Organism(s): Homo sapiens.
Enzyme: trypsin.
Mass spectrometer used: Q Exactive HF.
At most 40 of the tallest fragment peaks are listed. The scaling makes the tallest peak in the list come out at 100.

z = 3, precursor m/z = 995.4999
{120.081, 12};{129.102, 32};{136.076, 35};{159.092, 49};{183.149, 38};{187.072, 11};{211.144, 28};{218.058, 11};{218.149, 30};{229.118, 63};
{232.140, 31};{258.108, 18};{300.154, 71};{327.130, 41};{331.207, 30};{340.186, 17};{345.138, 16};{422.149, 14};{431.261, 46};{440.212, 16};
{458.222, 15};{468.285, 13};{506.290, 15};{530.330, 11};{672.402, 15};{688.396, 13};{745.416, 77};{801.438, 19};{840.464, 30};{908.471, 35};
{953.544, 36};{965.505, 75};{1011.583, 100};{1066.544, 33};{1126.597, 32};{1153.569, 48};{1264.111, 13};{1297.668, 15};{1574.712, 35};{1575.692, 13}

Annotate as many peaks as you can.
[(218.149, "y2 +AK"), (431.261, "y4 +NV"), (530.330, "y5 +V"), (688.396, "y7 +SA"), (745.416, "y8 +G"), (908.471, "y9 +Y"), (965.505, "y10 +G"), (1066.544, "y11 +T"), (1153.569, "y12 +S"), (1574.712, "y16"), (1264.111, "y24^2"), (229.118, "b2 +ID"), (300.154, "b3 +A"), (458.222, "b5 +AS"), (1297.668, "b12"), (129.102, "y1-H2O"), (440.212, "b5-H2O"), (183.149, "PL-CO internal"), (187.072, "DA internal"), (211.144, "PL internal"), (218.058, "GC(+57.02) internal"), (258.108, "DAA internal"), (340.186, "PLE internal"), (345.138, "DAAS internal"), (422.149, "GC(+57.02)GF internal"), (120.081, "Imm-F"), (136.076, "Imm-Y")]

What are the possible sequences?
IDAASPLEKVC(+57.02)LIGC(+57.02)GFSTGYGSAVNVAK - 99%

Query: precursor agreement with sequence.
The theoretical value, m/z 995.5001, yields a relative error of -0.2 ppm.